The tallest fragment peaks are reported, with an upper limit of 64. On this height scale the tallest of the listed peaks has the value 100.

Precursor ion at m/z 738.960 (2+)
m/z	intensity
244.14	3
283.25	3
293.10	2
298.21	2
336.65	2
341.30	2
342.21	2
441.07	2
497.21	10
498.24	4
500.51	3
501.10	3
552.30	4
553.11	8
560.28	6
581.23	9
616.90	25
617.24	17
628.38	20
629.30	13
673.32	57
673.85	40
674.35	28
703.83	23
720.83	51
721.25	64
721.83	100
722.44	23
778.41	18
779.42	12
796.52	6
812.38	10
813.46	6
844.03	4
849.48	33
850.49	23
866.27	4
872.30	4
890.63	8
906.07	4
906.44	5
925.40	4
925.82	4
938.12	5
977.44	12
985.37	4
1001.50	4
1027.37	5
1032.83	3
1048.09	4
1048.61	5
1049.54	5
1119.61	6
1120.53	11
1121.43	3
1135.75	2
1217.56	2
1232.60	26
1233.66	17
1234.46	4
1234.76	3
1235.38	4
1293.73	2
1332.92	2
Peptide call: ALPAAGALLAGAAALLL
How sure: high, 90%
Molecular formula: C69H121N17O18
Calculated mass: 1475.9076 Da
Explained intensity: 23%
Bonds covered: 9 of 16
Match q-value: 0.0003
Neutral mass: 1475.905 Da
Stretches of unproven order: A1-A7
Fragment annotation: b7+ = 552.30 | y7+ = 628.38 | b9+ = 778.41 | y9+ = 812.38 | y9+ iso1 = 813.46 | b10+ = 849.48 | b10+ iso1 = 850.49 | b11+ = 906.44 | b12+ = 977.44 | b13+ = 1048.61 | b14+ = 1119.61 | b15+ = 1232.60 | b15+ iso1 = 1233.66

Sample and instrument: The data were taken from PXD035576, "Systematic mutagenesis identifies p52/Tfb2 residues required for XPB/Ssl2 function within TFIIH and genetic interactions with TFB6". organism=Saccharomyces cerevisiae. Sample details: material: Rad3-protein A immunoprecipitate (TFIIH) from whole-cell extract; medium: CSM minus leucine; extract: IgG pull-down, TEV elution, trypsin digest. Proteolysis: trypsin. Spectra from Orbitrap Eclipse. Fragment tolerance: 0.5 m/z.